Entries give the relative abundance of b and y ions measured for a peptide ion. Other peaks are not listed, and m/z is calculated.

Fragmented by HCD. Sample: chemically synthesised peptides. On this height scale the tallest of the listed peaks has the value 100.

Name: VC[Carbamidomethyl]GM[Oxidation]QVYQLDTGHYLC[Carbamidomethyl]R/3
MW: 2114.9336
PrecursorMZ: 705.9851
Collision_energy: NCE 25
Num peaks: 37
175.119 3 y1
260.106 49 b2
317.128 7 b3
335.150 3 y2
374.682 3 y5++
403.192 2 y6++
448.234 4 y3
453.716 10 y7++
464.163 7 b4
511.230 4 y8++
567.772 7 y9++
592.222 7 b5
611.297 8 y4
631.801 7 y10++
691.290 8 b6
713.333 42 y11++
748.356 3 y5
753.329 1 b13++
762.867 19 y12++
805.377 6 y6
826.896 19 y13++
834.861 1 b14++
854.354 2 b7
900.414 8 y14++
906.425 7 y7
928.925 100 y15++
971.418 1 b16++
982.412 2 b8
1008.940 9 y16++
1021.452 8 y8
1095.496 1 b9
1134.536 6 y9
1210.523 1 b10
1262.595 4 y10
1368.592 1 b12
1425.658 4 y11
1524.726 1 y12

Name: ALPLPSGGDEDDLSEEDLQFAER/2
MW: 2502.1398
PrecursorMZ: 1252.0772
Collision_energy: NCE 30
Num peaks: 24
175.119 7 y1
185.128 8 b2
282.181 42 b3
304.162 4 y2
375.199 11 y3
395.265 3 b4
492.318 1 b5
522.267 16 y4
650.326 10 y5
763.410 22 y6
878.437 11 y7
962.906 2 y17++
1006.422 2 y18++
1007.479 11 y8
1054.948 100 y19++
1111.490 6 y20++
1136.522 9 y9
1160.017 22 y21++
1216.559 2 y22++
1223.554 24 y10
1336.638 13 y11
1451.665 8 y12
1566.692 5 y13
1695.734 3 y14

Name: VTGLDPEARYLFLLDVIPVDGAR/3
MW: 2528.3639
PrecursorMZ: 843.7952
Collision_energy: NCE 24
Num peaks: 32
175.119 3 y1
201.123 11 b2
246.156 3 y2
258.145 4 b3
303.178 5 y3
307.666 9 y6++
364.208 4 y7++
371.229 2 b4
486.256 14 b5
517.273 3 y5
527.798 3 y10++
608.322 6 b11++
614.326 100 y6
681.856 19 b12++
727.410 33 y7
738.398 19 b13++
794.940 10 b14++
795.948 6 y14++
826.478 17 y8
852.454 46 b15++
901.988 18 b16++
941.505 34 y9
958.530 5 b17++
1022.565 16 y18++
1054.589 16 y10
1080.078 12 y19++
1165.131 10 y21++
1167.673 3 y11
1215.637 8 b11
1215.655 8 y22++
1362.705 7 b12
1475.789 3 b13

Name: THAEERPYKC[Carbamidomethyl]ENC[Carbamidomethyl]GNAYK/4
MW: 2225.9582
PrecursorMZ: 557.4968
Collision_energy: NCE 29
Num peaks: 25
147.113 17 y1
239.114 32 b2
356.658 2 y6++
362.672 3 b6++
381.213 4 y3
439.194 6 b4
467.879 5 b11+++
505.893 5 b12+++
552.278 19 y5
553.917 3 y13+++
556.778 30 b9++
558.216 5 y9++
596.931 19 y14+++
622.263 4 y10++
639.937 16 b16+++
639.945 16 y15+++
663.625 100 y16+++
694.292 2 b17+++
701.314 9 b11++
709.311 6 y17+++
712.308 14 y6
752.321 6 y12++
826.351 8 y7
959.402 5 b16++
959.415 5 y15++

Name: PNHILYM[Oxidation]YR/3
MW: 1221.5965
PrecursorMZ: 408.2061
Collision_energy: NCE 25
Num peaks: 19
175.085 4 b3++
175.119 12 y1
231.627 18 b4++
288.169 28 b5++
324.644 20 y4++
338.182 32 y2
349.162 100 b3
369.700 10 b6++
381.186 17 y5++
443.218 6 b7++
462.246 79 b4
485.218 57 y3
506.258 13 y7++
563.279 23 y8++
575.330 29 b5
648.281 91 y4
738.393 5 b6
761.365 28 y5
874.449 3 y6

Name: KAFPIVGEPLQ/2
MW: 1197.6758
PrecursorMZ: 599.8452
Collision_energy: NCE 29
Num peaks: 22
147.076 100 y1
200.139 2 b2
260.160 11 y2
328.710 1 b6++
347.208 18 b3
357.213 67 y3
421.742 6 b8++
444.261 2 b4
470.269 8 b9++
486.256 2 y4
526.811 1 b10++
543.277 6 y5
557.345 13 b5
642.346 5 y6
656.413 31 b6
713.434 4 b7
755.430 1 y7
842.477 52 b8
852.483 8 y8
939.530 4 b9
999.551 1 y9
1052.614 44 b10

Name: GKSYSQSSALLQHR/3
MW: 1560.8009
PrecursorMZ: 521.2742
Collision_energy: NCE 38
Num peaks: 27
137.081 2 b3++
156.593 4 y2++
175.119 55 y1
186.124 36 b2
262.129 2 b5++
273.156 8 b3
277.164 11 y4++
312.178 37 y2
333.706 11 y5++
369.224 5 y6++
412.741 2 y7++
436.219 6 b4
440.236 74 y3
520.286 4 y9++
523.251 5 b5
553.320 100 y4
563.802 7 y10++
645.333 3 y11++
651.310 4 b6
666.405 58 y5
688.849 4 y12++
737.442 35 y6
824.474 34 y7
896.411 10 b9
911.506 39 y8
1039.564 3 y9
1126.596 11 y10

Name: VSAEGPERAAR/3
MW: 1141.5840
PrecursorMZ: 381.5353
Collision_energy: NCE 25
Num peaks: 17
175.119 1 y1
187.108 5 b2
237.151 1 y4++
246.156 1 y2
258.145 1 b3
301.672 1 y5++
317.193 1 y3
350.198 1 y6++
378.709 15 y7++
387.187 1 b4
443.230 8 y8++
449.225 1 b9++
473.294 1 y4
478.749 48 y9++
522.265 100 y10++
756.411 1 y7
885.454 1 y8

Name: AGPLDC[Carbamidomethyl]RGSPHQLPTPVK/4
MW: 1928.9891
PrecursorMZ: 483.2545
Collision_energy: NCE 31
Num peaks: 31
129.066 52 b2
147.113 69 y1
226.119 10 b3
246.181 9 y2
271.171 17 y5++
339.203 2 b4
343.234 80 y3
383.514 61 b11+++
391.742 6 y7++
444.282 11 y4
460.272 4 y8++
492.930 68 y13+++
506.237 3 b10++
508.798 6 y9++
531.272 34 y14+++
541.334 100 y5
568.966 80 y15+++
574.767 69 b11++
595.302 12 b17+++
601.317 97 y16+++
620.325 78 y17+++
638.796 5 b12++
654.419 40 y6
738.891 14 y13++
782.477 22 y7
796.404 21 y14++
852.946 17 y15++
901.473 2 y16++
919.536 4 y8
1016.589 2 y9
1148.527 3 b11